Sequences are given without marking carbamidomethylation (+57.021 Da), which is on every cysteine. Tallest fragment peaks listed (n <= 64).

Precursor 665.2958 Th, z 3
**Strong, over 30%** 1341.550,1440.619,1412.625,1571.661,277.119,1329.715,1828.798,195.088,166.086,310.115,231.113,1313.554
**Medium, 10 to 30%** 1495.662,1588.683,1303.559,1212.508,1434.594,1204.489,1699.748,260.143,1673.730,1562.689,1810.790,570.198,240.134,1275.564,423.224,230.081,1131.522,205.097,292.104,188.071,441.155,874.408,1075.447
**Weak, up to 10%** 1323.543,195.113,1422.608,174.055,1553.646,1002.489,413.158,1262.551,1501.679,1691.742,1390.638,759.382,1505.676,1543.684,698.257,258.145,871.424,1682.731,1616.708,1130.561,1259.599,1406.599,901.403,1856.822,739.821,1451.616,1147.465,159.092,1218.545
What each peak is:
y1: 166.086
y3: 423.224
y15: 1856.822
b2: 195.088
b3: 310.115
b4: 441.155
b5: 570.198
b6: 698.257
b10: 1212.508
b11: 1341.550
b12: 1440.619
b13: 1571.661
b14: 1699.748
b15: 1828.798
y2-H2O: 277.119
b3-H2O: 292.104
b11-H2O: 1323.543
b12-H2O: 1422.608
b13-H2O: 1553.646
b14-NH3: 1682.731
b15-H2O: 1810.790
a4: 413.158
a11: 1313.554
a12: 1412.625
KE-H2O internal: 240.134
KE internal: 258.145
MK internal: 260.143
Top candidate: HGDMEQKDRDEVMKEF
Match confidence: 99%
Formula: C82H128N24O30S2
Precursor mass error: -0.7 ppm
Matched intensity: 62%
Backbone bonds with an ion: 12 of 15
Measured neutral mass: 1992.866 Da
Termini: one end was not made by the enzyme

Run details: The sample was taken from Caenorhabditis elegans. Sample details: strain: syp-4::ha(ie29); gfp::cosa-1(meIs8); genotype: HA-tagged SYP-4, GFP-tagged COSA-1; material: meiotic nuclei from germline; time: young adult (48 hours after L1); medium: peptone-enriched nematode growth medium with E. coli OP50; treatment: bait: anti-HA antibody (SYP-4::HA); extract: anti-HA immunoprecipitation, in-gel digestion. enzyme=chymotrypsin.